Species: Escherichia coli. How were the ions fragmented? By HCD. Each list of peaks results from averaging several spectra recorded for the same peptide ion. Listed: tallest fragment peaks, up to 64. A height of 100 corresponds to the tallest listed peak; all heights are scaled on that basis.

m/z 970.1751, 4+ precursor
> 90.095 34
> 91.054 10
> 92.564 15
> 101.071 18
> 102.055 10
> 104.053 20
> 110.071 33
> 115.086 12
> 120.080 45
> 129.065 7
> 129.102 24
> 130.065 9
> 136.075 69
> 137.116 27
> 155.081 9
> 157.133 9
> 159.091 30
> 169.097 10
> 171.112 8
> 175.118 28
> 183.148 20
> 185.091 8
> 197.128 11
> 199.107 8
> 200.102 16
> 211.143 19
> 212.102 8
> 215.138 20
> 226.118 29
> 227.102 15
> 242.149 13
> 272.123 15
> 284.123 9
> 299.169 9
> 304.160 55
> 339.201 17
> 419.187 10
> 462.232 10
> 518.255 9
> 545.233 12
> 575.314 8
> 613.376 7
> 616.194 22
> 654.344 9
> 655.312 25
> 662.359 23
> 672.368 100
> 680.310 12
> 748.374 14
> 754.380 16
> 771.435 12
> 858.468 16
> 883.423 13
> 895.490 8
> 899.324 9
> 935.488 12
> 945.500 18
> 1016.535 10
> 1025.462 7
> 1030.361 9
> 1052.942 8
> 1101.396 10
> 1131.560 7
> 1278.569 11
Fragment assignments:
| m/z | ion |
|---|---|
| 175.118 | y1+ +R |
| 304.160 | y2+ +E |
| 419.187 | y3+ +D |
| 518.255 | y4+ +V |
| 655.312 | y5+ +H |
| 754.380 | y6+ +V |
| 883.423 | y7+ +E |
| 1278.569 | y11+ |
| 616.194 | b5+ |
| 899.324 | b7+ +PW |
| 1030.361 | b8+ +M |
| 1101.396 | b9+ +A |
| 272.123 | int. AEA |
| 299.169 | int. GLQ |
| 101.071 | imm(Q) |
| 102.055 | imm(E) |
| 104.053 | imm(M) |
| 110.071 | imm(H) |
| 159.091 | imm(W) |
Leading candidate: SC[+57.0215]AHC[+57.0215]PWMAMN[+0.9840]GLQAIAEALEQEGSNHEVHVDER - more likely than not; else SC[+57.0215]AHC[+57.0215]PWMAMNGLQAIAEALEQEGSN[+0.9840]HEVHVDER - less likely
Species: Escherichia coli